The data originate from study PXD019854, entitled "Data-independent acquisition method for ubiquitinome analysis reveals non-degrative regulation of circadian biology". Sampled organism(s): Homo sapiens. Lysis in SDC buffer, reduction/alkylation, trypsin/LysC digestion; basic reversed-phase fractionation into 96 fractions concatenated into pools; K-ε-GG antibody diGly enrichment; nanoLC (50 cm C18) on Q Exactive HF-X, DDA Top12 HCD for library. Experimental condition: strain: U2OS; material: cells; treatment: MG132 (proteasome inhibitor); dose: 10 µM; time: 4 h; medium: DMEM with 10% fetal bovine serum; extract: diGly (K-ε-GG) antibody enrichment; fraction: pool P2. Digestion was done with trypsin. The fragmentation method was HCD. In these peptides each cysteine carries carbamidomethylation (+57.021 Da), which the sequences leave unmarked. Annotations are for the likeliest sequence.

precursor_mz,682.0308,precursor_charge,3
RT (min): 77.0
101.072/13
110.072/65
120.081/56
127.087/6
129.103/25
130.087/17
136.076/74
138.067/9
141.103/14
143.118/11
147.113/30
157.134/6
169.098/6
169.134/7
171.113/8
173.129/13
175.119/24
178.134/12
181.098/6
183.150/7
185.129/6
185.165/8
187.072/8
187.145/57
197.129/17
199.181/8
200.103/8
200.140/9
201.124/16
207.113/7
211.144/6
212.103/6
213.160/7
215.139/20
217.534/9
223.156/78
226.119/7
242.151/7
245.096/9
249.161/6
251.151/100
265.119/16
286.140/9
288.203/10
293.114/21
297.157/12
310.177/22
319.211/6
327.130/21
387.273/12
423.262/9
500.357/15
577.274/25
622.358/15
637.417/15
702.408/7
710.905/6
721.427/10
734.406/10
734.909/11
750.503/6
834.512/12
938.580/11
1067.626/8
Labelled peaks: 147.113: y1 +K, 310.177: y2 +Y, 423.262: y3 +L, 622.358: y5 +AQ, 721.427: y6 +V, 834.512: y7 +L, 734.406: y11^2, 251.151: b2 +HL, 577.274: b5 +PND, 129.103: y1-H2O, 130.087: y1-NH3, 702.408: y11-CH4SO^2, 223.156: a2, 143.118: int. VA-CO, 171.113: int. VA, 183.150: int. LP-CO, 185.165: int. LV-CO, 200.103: int. AQ, 211.144: int. LP, 212.103: int. PN, 213.160: int. LV, 242.151: int. QL, 245.096: int. PM[Oxidation], 327.130: int. PND, 101.072: Imm-Q, 110.072: Imm-H, 120.081: Imm-F, 136.076: Imm-Y, 734.909: y11^2 M+1
Best candidate: HLPNDPM[Oxidation]FK[GG]LVAQLYK (very high)
Modified residues: oxidation on M7 and a diglycine remnant of ubiquitin on K9; Mass error: +4.6 ppm; Backbone bonds with an ion: 8 of 15; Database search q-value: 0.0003; Organism: Homo sapiens; Neutral mass: 2043.071 Da; Order not fixed by the main ion series: H1-L2, P3-D5, P6-K9, A12-Q13